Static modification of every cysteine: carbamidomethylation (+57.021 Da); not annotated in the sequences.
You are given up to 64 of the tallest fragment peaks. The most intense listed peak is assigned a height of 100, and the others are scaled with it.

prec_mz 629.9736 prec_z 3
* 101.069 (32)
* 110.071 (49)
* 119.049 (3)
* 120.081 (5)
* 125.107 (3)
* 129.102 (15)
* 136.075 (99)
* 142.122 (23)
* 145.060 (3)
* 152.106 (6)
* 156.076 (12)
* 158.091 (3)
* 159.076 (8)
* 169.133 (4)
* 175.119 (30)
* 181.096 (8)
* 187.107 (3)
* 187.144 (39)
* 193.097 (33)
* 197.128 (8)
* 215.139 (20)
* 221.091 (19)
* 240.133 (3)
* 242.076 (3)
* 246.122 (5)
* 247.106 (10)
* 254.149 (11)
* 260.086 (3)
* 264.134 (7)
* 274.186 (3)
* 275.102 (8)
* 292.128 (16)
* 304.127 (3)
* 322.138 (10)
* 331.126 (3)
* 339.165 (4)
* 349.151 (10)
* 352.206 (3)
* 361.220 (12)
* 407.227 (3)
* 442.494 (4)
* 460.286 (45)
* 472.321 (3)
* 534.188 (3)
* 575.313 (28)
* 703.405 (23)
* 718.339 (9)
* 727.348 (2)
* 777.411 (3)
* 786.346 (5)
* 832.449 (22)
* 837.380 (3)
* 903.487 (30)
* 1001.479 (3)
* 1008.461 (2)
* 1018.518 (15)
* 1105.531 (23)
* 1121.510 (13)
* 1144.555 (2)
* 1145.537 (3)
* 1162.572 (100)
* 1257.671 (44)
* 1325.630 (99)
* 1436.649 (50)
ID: ITGYQYGSDAEKDVSVR
Confidence: confident
Modified residues: none; Calculated monoisotopic mass: 1886.9010 Da; Mass error: -1.1 ppm; Intensity explained: 76%; Backbone bonds with an ion: 13 of 16; Protein: Alanine--tRNA ligase (alaS, A0AA87NP49); Residues: 265-281; Order not fixed by the main ion series: I1-T2, G3-Y4, G7-S8
Matched peaks: 1162.57 is y11 | 1325.63 is y12 | 136.08 is imm(Y) | 1436.65 is y13-NH3 | 460.29 is y4 | 187.14 is a2 | 193.10 is internal-GY-CO | 101.07 is imm(Q) | 175.12 is y1 | 903.49 is y8 | 575.31 is y5 | 703.41 is y6 | 832.45 is y7 | 215.14 is b2 | 221.09 is internal-GY | 292.13 is internal-YQ | 1018.52 is y9 | 361.22 is y3 | 254.15 is b3-H2O | 322.14 is internal-TGY | 349.15 is internal-GYQ | 718.34 is y13-H2O^2+ | 197.13 is b2-H2O | 159.08 is internal-TG | 264.13 is internal-YQ-CO | 242.08 is internal-GSD-H2O | 304.13 is internal-TGY-H2O | 187.11 is internal-VS | 352.21 is y6^2+ | 837.38 is y15^2+ | 260.09 is internal-GSD | 331.13 is internal-GSDA | 1145.54 is y11-NH3 | 1001.48 is y9-NH3 | 158.09 is y1-NH3 | 274.19 is y2 | 145.06 is internal-GS | 1144.56 is y11-H2O | 727.35 is y13^2+

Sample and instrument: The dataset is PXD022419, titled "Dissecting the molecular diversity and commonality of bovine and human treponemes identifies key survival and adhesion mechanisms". The sample: material: cell pellet. Proteolysis was carried out with trypsin. Instrument for these spectra: Q Exactive.